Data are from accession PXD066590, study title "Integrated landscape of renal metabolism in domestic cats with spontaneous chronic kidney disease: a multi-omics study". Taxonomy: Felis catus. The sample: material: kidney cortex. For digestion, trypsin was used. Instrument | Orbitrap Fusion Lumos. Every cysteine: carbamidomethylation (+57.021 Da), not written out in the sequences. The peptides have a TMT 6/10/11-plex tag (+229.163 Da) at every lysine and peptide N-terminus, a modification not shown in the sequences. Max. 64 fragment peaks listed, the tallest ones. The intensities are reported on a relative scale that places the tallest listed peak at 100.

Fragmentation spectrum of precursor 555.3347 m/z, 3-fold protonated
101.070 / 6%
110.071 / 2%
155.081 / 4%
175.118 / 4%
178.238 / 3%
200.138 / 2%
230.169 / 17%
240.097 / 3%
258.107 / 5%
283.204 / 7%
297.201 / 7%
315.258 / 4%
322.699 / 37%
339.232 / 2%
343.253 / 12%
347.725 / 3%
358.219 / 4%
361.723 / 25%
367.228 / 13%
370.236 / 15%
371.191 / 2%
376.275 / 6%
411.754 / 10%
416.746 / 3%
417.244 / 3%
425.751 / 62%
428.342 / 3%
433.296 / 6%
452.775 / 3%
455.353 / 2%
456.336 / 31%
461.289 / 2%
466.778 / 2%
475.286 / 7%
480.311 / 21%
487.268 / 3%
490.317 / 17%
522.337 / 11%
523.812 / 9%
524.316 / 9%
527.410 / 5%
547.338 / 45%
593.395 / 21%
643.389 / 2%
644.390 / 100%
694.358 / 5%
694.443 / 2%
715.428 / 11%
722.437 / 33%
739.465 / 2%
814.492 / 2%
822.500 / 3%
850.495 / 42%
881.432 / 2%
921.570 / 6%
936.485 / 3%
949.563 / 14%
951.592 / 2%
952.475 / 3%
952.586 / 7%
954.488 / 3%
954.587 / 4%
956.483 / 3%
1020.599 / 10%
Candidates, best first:
1. HLLEQVAPGGGK (99%)
Formula: C69[13C]8H128N18[15N]2O20
Matched intensity: 75%
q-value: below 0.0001
Species: Felis catus
Neutral mass: 1662.982 Da
Order not fixed by the main ion series: none
Peak labels: y1 +K 376.275; y2 +G 433.296; y3 +G 490.317; y4 +G 547.338; y5 +P 644.390; y5^2 322.699; y6 +A 715.428; y6^2 358.219; y7 +V 814.492; b1 +H 367.228; b2 +L 480.311; b3 +L 593.395; b3^2 297.201; b4 +E 722.437; b4^2 361.723; b5 +Q 850.495; b5^2 425.751; b6 +V 949.563; b6^2 475.286; b7 +A 1020.599; b5-H2O^2 416.746; a1 339.232; a4 694.443; a5 822.500; a6 921.570; internal-PG 155.081; internal-EQ-H2O 240.097; internal-EQ 258.107; internal-LEQ 371.191; imm. Q 101.070; imm. H 110.071; intact tag 230.169